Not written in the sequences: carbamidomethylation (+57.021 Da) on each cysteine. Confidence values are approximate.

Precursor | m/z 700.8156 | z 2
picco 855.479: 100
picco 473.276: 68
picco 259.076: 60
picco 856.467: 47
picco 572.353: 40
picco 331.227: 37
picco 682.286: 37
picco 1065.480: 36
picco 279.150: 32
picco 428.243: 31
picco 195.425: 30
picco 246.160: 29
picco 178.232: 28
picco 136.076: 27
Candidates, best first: {"[-17.0265]-QM[+15.9949]GDDPWVNLAR": "good, 90%"}
Molecular formula: C60H89N17O20S
Error: -1.7 ppm
Share of listed intensity explained: 55%
Cleavages seen: 5 of 11
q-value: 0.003
Measured neutral mass: 1399.617 Da
Order not fixed by the main ion series: Q1-M2, G3-D5, P6-W7, N9-L10, A11-R12
Peak assignments: 246.160 y2, 259.076 b2, 428.243 y7++, 473.276 y4, 572.353 y5, 855.479 y7

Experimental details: Recorded for this sample: organism: Paraescarpia echinospica with endosymbiont; material: trophosome; setting: deep-sea cold seep. Enzyme: trypsin. The instrument was LTQ Orbitrap.